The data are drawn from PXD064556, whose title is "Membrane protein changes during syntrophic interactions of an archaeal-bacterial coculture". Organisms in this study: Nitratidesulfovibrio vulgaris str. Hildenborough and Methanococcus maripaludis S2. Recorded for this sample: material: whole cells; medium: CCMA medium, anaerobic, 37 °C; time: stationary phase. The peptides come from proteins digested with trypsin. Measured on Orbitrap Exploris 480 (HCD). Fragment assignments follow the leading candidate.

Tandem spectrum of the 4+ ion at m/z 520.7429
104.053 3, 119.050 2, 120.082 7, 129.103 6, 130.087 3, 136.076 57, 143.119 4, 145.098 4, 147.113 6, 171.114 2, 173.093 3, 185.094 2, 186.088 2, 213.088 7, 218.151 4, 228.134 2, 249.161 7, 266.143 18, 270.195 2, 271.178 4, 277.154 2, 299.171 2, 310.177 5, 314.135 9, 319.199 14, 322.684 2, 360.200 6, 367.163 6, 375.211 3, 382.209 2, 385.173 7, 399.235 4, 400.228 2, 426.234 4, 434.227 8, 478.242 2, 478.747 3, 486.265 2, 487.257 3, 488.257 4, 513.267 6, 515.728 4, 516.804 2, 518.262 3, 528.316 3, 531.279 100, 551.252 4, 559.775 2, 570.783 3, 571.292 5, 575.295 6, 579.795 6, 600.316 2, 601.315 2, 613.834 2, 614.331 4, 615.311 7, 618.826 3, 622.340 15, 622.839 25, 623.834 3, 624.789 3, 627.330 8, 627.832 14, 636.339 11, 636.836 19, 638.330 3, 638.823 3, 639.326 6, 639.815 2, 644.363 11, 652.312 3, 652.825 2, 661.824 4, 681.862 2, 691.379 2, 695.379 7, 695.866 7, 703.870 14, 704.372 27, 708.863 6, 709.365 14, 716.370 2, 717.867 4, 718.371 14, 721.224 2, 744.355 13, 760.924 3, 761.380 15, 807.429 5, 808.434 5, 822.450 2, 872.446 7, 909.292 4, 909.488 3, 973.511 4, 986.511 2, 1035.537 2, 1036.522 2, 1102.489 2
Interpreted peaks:
imm M: 104.053
imm F: 120.082
b3-H2O+: 299.171
y3+: 360.200
y4+: 488.257
b9++: 515.728
b10++: 551.252
y5+: 575.295
b11++: 624.789
Possible sequences: {"SKTHENMMAAFAGESQANR": "fairly confident"}
PTMs: none | Molecular formula: C84H134N28O30S2 | Bond coverage: 6 of 18 | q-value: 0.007 | Protein match: Rubrerythrin, putative (DVU_2318, Q729N2) | Protein's organism: Nitratidesulfovibrio vulgaris | Measured neutral mass: 2078.942 Da | Order taken from the database: S1-A9, A12-E14, A17-R19
Probably co-isolated: RLESEEKTAGGLYIPDTAK (4+, m/z 520.28): y1+ 147.113, y2+ 218.151, b2+ 270.195, y3+ 319.199, b3+ 399.235, y4+ 434.227, y5+ 531.279, b5+ 615.311, y6+ 644.363, b6+ 744.355, y7+ 807.429